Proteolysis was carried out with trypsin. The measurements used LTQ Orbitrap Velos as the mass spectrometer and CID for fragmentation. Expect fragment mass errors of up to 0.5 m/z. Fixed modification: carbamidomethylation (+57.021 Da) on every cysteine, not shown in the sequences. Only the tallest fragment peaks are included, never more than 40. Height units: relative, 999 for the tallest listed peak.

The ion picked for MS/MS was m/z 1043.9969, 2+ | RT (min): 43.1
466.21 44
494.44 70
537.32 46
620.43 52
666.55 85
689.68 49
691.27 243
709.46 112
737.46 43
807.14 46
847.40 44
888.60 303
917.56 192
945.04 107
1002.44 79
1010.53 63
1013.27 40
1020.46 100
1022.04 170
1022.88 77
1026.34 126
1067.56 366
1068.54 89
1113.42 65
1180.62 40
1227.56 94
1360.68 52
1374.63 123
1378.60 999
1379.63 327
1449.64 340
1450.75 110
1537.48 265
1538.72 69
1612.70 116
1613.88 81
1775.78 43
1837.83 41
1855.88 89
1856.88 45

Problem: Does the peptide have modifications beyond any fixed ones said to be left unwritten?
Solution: Negative.

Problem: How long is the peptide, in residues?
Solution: Its length is 18 residues.

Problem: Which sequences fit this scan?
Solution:
  TPIYYAPTIGYTHDFDGR: near certain

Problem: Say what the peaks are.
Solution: 1378.60 -> y(12), 1067.56 -> y(9), 1449.64 -> y(13), 1379.63 -> y(12) M+1, 888.60 -> y(15) 2+, 691.27 -> b(6)-H2O, 1612.70 -> y(14), 709.46 -> b(6), 1450.75 -> y(13) M+1, 945.04 -> y(16) 2+, 1020.46 -> b(9), 1855.88 -> b(16), 1068.54 -> y(9) M+1, 1613.88 -> y(14) M+1, 1002.44 -> b(9)-H2O, 494.44 -> y(4), 1010.53 -> y(8), 1360.68 -> y(12)-H2O, 620.43 -> b(5)-H2O, 689.68 -> y(12) 2+, 807.14 -> y(14) 2+, 1856.88 -> b(16) M+1, 847.40 -> y(7), 1775.78 -> y(15), 1837.83 -> b(16)-H2O, 1180.62 -> y(10)

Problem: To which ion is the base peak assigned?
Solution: m/z: 1378.60 | Ion: y(12) | Description: the last 12 residues (PTIGYTHDFDGR), charge 1+

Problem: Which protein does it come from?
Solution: Peptidase S8/S53 domain-containing protein (BN1708_008993, A0A0G4MWX0), residues 855 to 872; number of other genes with the same peptide: 1.

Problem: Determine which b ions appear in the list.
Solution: b6, b9 and b16.

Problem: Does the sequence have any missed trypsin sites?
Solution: It has none.